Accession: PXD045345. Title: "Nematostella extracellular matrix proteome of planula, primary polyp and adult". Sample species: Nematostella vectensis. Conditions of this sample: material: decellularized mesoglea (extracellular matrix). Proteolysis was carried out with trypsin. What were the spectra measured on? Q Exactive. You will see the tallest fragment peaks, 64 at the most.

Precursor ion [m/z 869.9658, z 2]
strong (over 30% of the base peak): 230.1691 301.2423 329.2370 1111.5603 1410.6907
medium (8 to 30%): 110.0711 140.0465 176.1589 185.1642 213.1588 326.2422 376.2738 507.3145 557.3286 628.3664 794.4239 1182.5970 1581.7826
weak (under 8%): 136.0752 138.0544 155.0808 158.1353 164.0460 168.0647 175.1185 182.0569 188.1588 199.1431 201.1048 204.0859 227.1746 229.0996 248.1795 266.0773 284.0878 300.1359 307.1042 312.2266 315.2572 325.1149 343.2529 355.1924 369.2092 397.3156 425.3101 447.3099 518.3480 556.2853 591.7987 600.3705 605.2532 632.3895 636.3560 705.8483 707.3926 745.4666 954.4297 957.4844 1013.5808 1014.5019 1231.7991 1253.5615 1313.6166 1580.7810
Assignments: 136.08 immonium Y, 155.08 internal PG, 201.10 internal PM-28, 229.10 internal PM, 230.17 tag ion, 300.14 internal PMA, 301.24 a1, 329.24 b1, 376.27 y1, 507.31 y2, 556.29 y8(2+), 557.33 b3, 591.80 y9(2+), 600.37 a4, 605.25 internal PGYSAE, 628.37 b4, 636.36 y3, 705.85 y11(2+), 707.39 y4, 794.42 y5, 957.48 y6, 1014.50 y7, 1111.56 y8, 1182.60 y9, 1410.69 y11
Sequences that fit:
1. [+229.1629]-VPMAPGYSAEMK[+229.1629]: 99%
Chemical formula: C72[13C]8H129N15[15N]2O21S2; Intensity explained: 66%; Cleavages seen: 10 of 11; Protein match: Mitochondrial enolase superfamily member 1 (NEMVEDRAFT_v1g157829, A7RF96); Location: 405-416; Organism: Nematostella vectensis; Precursor neutral mass: 1737.917 Da